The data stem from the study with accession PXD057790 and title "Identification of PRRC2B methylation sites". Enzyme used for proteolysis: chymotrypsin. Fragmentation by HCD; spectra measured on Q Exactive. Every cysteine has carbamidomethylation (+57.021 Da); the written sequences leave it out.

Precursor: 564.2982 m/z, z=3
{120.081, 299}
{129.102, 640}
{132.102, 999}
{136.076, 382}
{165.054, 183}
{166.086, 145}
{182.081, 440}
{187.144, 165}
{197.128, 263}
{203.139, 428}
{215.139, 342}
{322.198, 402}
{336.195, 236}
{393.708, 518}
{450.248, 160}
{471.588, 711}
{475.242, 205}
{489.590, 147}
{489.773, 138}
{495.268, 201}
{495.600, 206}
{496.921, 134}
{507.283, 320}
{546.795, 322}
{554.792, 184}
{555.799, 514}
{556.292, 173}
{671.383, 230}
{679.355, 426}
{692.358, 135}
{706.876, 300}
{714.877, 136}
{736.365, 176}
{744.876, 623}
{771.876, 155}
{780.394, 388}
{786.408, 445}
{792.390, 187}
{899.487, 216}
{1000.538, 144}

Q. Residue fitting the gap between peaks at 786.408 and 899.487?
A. Here the gap is 113.079, a match for leucine or isoleucine (L/I) with its residue mass of 113.084.

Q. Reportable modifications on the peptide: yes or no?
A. No, there is none to report.

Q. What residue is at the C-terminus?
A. L/I, leucine or isoleucine.

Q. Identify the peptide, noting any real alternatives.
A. KRETGVDLTKDNMAL, confident, 99%

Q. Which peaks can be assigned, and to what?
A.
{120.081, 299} ?
{129.102, 640} ?
{132.102, 999} y1
{136.076, 382} ?
{165.054, 183} ?
{166.086, 145} ?
{182.081, 440} ?
{187.144, 165} int. LT-CO
{197.128, 263} int. LT-H2O
{203.139, 428} y2
{215.139, 342} int. LT
{322.198, 402} ?
{336.195, 236} b6^2
{393.708, 518} b7^2
{450.248, 160} b8^2
{471.588, 711} ?
{475.242, 205} ?
{489.590, 147} ?
{489.773, 138} ?
{495.268, 201} ?
{495.600, 206} ?
{496.921, 134} ?
{507.283, 320} ?
{546.795, 322} ?
{554.792, 184} ?
{555.799, 514} ?
{556.292, 173} ?
{671.383, 230} b6
{679.355, 426} b12^2
{692.358, 135} ?
{706.876, 300} ?
{714.877, 136} ?
{736.365, 176} b13-NH3^2
{744.876, 623} b13^2
{771.876, 155} b14-NH3^2
{780.394, 388} b14^2
{786.408, 445} b7
{792.390, 187} y7
{899.487, 216} b8
{1000.538, 144} b9

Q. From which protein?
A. Stress-70 protein, mitochondrial (HSPA9, P38646), residues 291 to 305.

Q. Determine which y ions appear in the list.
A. y1, y2 and y7.

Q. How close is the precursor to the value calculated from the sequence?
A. The error is +0.5 ppm, given a calculated m/z of 564.2979.

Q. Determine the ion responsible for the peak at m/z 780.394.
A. The peak at m/z 780.394 is the ion b14^2, which here means the first 14 residues (KRETGVDLTKDNMA), charge 2+.